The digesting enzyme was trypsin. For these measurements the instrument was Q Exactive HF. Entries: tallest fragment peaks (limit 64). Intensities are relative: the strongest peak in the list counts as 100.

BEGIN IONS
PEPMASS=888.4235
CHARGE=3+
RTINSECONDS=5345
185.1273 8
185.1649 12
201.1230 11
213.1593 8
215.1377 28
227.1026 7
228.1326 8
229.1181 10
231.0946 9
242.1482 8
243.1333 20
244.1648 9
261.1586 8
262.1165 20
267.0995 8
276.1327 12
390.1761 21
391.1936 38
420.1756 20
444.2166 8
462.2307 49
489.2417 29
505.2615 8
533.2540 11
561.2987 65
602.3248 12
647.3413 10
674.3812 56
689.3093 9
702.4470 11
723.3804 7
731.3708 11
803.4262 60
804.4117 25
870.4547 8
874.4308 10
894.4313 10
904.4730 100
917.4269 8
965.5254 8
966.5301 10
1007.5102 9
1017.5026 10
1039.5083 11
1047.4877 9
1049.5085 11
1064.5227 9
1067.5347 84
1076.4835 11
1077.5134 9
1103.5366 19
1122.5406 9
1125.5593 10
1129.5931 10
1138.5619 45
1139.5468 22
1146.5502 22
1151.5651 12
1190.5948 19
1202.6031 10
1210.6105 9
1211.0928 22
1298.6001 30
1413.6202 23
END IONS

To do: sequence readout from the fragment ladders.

Precursor (3+) at m/z 888.4235: neutral mass 2662.249 Da.

y fragments, read from the C-terminus, starting with one water and one proton (19.018):
y 391.1936: +372.1758 = perhaps W + W
y 462.2307: +71.0371 = A
y 561.2987: +99.0680 = V
y 674.3812: +113.0825 = L/I
y 803.4262: +129.0450 = E
y 904.4730: +101.0468 = T
y 1067.5347: +163.0617 = Y
y 1138.5619: +71.0272 = A
y 1298.6001: +160.0382 = C(+57.02)
y 1413.6202: +115.0201 = D
Difference between MH+ and the last y ion: 1249.64 = a gap, not read here

b ladder (N-terminus first), start = proton (1.007):
b 262.1165: +261.1092 = a mass that would fit F + N
b 390.1761: +128.0596 = Q
b 489.2417: +99.0656 = V
b 602.3248: +113.0831 = L/I
b 731.3708: +129.0460 = E
b 894.4313: +163.0605 = Y
b 1007.5102: +113.0789 = L/I
b 1064.5227: +57.0125 = G

Given the precursor mass, the b ion at 1064.5227 and the y ion at 1413.6202 break bonds that are 186.12 apart: W

That gives [gap 261.1092]QVLEYLGWDC[Carbamidomethyl]AYTELVA[gap 372.1758]; these steps do not settle the rest. L is written for L/I.

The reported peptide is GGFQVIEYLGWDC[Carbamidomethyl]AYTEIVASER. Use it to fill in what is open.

The gap of 261.1092 is GGF, calculated 261.111.
The gap of 372.1758 is SER, calculated 372.176.
The whole peptide comes to 2662.237 Da, against 2662.249 measured.

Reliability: 0.99
Identified fragments: {"185.1649": "internal VI-CO", "213.1593": "internal VI", "215.1377": "internal IE-CO", "228.1326": "internal QV", "231.0946": "internal TE", "243.1333": "internal IE", "262.1165": "b3", "276.1327": "internal FQ", "390.1761": "b4", "391.1936": "y3", "444.2166": "y4-H2O", "462.2307": "y4", "489.2417": "b5", "505.2615": "internal VIEY", "561.2987": "y5", "602.3248": "b6", "674.3812": "y6", "731.3708": "b7", "803.4262": "y7", "894.4313": "b8", "904.4730": "y8", "1007.5102": "b9", "1049.5085": "y9-H2O", "1064.5227": "b10", "1067.5347": "y9", "1138.5619": "y10", "1298.6001": "y11", "1413.6202": "y12"}